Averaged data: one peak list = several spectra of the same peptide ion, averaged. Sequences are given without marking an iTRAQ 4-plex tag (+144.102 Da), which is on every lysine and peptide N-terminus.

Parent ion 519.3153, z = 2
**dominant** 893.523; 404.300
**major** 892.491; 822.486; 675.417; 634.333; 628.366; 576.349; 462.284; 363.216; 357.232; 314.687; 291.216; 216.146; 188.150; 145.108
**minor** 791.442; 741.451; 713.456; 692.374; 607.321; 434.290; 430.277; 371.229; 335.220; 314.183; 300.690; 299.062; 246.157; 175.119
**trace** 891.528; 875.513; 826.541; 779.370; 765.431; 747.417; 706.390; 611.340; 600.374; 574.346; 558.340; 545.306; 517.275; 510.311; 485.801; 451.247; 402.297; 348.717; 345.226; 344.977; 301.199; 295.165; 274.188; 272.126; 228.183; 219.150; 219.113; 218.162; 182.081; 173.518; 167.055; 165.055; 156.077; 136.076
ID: AVFGDIK
P(correct): 50%
Runners-up: AFVGDIK (45%)
Two adjacent residues could be the other way round.
Peak annotations, assuming the first: 145.108 is whole tag, 188.150 is a1, 216.146 is b1, 274.188 is y1-NH3, 291.216 is y1, 404.300 is y2, 434.290 is a3, 462.284 is b3, 510.311 is prec-H2O²⁺, 558.340 is y4-H2O, 576.349 is y4, 634.333 is b5, 706.390 is y5-NH3, 747.417 is b6, 822.486 is y6

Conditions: Derived from Plasmodium falciparum. Acquired with HCD fragmentation.